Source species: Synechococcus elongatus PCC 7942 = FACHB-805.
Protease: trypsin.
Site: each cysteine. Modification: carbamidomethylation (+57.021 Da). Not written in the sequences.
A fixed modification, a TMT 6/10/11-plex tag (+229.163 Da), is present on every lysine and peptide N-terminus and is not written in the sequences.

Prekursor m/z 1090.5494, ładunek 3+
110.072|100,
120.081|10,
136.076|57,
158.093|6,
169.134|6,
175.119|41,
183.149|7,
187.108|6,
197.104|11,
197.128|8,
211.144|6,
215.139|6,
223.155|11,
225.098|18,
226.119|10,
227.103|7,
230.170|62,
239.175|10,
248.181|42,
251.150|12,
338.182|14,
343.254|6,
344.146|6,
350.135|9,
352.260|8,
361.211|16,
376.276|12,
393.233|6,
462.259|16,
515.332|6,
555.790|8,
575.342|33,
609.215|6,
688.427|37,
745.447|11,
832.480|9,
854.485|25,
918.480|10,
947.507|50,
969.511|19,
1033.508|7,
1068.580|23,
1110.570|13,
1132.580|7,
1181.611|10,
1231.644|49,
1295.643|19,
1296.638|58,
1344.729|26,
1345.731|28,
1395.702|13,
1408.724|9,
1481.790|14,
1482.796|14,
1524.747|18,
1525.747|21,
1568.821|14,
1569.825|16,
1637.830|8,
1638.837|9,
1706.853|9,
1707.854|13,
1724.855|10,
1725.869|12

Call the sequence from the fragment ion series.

Precursor m/z = 1090.5494, charge = 3+, neutral mass = 3268.626 Da.

y-ion series, C-terminus onward, starting at 19.018 (water plus a proton):
y1 175.119: +156.101 = R
y 515.332: +340.213 = unidentified residues
y 918.480: +403.148 = unidentified residues
y 1033.508: +115.028 = D
y 1132.580: +99.072 = V
y 1295.643: +163.063 = Y
y 1408.724: +113.081 = L/I
Subtract the last y ion from the whole peptide (MH+): 1860.91 = unidentified residues

Here is the b series, read from the N-terminus and starting from a proton (1.007):
b1 361.211: +360.204 = M with the terminal +229.16
b2 462.259: +101.048 = T
b3 575.342: +113.083 = L/I
b4 688.427: +113.085 = L/I
b5 745.447: +57.020 = G
b6 832.480: +87.033 = S
b7 947.507: +115.027 = D
b8 1110.570: +163.063 = Y
b9 1181.611: +71.041 = A
b10 1296.638: +115.027 = D
b11 1395.702: +99.064 = V
b12 1524.747: +129.045 = E
b13 1637.830: +113.083 = L/I
b14 1724.855: +87.025 = S

The complement of y 1408.724 lies 137.06 from b 1724.855: H

These steps get as far as MTLLGSDYADVELSHLYVD{403.148}{340.213}R, leaving the gaps open. L is written for L/I.

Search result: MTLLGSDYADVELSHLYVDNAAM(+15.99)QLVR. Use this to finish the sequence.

- NAAM(+15.99): calculated 403.153, observed 403.148
- QLV: calculated 340.211, observed 340.213
The whole peptide comes to 3268.631 Da, against 3268.626 measured.

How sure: confident, 99%
Interpreted peaks:
175.12: y1
515.33: y4
918.48: y8
1033.51: y9
1132.58: y10
1295.64: y11
1408.72: y12
361.21: b1
462.26: b2
575.34: b3
688.43: b4
745.45: b5
832.48: b6
947.51: b7
1110.57: b8
1181.61: b9
1296.64: b10
1395.70: b11
1524.75: b12
1637.83: b13
1724.86: b14
158.09: y1-NH3
854.49: y8-CH4SO
969.51: y9-CH4SO
1068.58: y10-CH4SO
1231.64: y11-CH4SO
1344.73: y12-CH4SO
1481.79: y13-CH4SO
1568.82: y14-CH4SO
1706.85: b14-H2O
197.10: SH-CO internal
197.13: TL-H2O internal
215.14: TL internal
223.16: HL-CO internal
225.10: SH internal
251.15: HL internal
338.18: LSH internal
344.15: DVE internal
350.14: DYA internal
110.07: imm. H
136.08: imm. Y
230.17: intact tag
1345.73: y12-CH4SO iso1
1482.80: y13-CH4SO iso1
1525.75: b12 iso1
1569.83: y14-CH4SO iso1
1638.84: b13 iso1
1707.85: b14-H2O iso1
1725.87: b14 iso1